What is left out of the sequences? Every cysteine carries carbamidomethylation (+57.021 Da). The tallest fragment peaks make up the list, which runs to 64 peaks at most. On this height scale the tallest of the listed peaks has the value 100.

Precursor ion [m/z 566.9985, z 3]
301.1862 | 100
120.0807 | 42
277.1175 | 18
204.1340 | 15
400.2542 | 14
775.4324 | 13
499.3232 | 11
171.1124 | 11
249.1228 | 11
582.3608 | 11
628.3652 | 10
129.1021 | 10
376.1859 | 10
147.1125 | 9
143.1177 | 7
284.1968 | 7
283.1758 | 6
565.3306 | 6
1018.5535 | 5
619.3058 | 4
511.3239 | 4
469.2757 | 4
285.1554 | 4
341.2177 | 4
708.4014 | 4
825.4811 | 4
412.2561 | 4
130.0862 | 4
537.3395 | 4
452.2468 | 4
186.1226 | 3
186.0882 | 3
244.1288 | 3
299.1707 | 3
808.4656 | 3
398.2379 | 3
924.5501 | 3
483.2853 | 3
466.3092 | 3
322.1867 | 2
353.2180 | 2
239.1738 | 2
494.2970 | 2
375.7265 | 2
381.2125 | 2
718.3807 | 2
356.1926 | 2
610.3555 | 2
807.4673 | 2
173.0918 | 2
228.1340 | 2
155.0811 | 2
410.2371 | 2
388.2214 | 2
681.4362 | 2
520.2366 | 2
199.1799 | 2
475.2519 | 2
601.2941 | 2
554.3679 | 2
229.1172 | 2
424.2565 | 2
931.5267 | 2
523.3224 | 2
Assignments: 147.1125 y1 +K; 204.1340 y2 +G; 301.1862 y3 +P; 400.2542 y4 +V; 499.3232 y5 +V; 628.3652 y6 +E; 775.4324 y7 +F; 388.2214 y7^2; 931.5267 y9 +GV; 1018.5535 y10 +S; 708.4014 y14^2; 171.1124 b2 +VA; 284.1968 b3 +L; 511.3239 b5 +LN; 582.3608 b6 +A; 825.4811 b9 +VSG; 924.5501 b10 +V; 129.1021 y1-H2O; 130.0862 y1-NH3; 186.1226 y2-H2O; 283.1758 y3-H2O; 610.3555 y6-H2O; 494.2970 b5-NH3; 565.3306 b6-NH3; 807.4673 b9-H2O; 143.1177 a2; 554.3679 a6; 155.0811 int. PG; 186.0882 int. NA; 228.1340 int. LN; 229.1172 int. EV; 244.1288 int. VSG; 249.1228 int. FE-CO; 277.1175 int. FE; 285.1554 int. NAV; 299.1707 int. LNA; 341.2177 int. LLN; 353.2180 int. VVPG; 376.1859 int. VFE; 398.2379 int. LNAV; 412.2561 int. ALLN; 475.2519 int. VFEV; 120.0807 Imm-F
First choice: VALLNAVSGVFEVVPGK (confidence 0.98)
Modified residues: none
Chemical formula: C79H131N19O22
Calculated mass: 1697.9716 Da
Precursor error: +1.2 ppm
Explained intensity: 88%
Backbone bonds with an ion: 14 of 16
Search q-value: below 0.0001
Protein: Metallo-beta-lactamase domain-containing protein (TRIADDRAFT_37642, B3RTI2)
Precursor neutral mass: 1697.974 Da

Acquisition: The biological source of the sample is Trichoplax sp. H2. Sample conditions: material: whole animals. The proteins had been digested by trypsin. Data were collected with HCD fragmentation on Q Exactive.